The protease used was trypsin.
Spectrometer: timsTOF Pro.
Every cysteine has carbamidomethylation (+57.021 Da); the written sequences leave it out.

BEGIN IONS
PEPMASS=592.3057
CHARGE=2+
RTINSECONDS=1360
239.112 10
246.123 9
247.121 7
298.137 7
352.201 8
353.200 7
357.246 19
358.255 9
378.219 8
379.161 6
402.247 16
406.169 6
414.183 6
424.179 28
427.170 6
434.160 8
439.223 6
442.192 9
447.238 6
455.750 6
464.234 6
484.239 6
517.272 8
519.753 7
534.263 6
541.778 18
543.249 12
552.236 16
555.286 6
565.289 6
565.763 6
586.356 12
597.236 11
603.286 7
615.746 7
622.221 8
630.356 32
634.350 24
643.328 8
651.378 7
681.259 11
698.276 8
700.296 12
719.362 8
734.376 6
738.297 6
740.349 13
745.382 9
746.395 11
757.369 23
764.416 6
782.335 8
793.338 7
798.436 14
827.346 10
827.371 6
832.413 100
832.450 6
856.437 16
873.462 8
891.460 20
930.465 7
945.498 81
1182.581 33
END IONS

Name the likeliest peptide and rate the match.
THLSDLDVQR
Match probability: 99%

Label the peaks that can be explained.
y7 = 832.41; y8 = 945.50; y5 = 630.36; y9^2+ = 541.78; y3 = 402.25; b2 = 239.11; y6 = 745.38; y4 = 517.27; b3 = 352.20; b4 = 439.22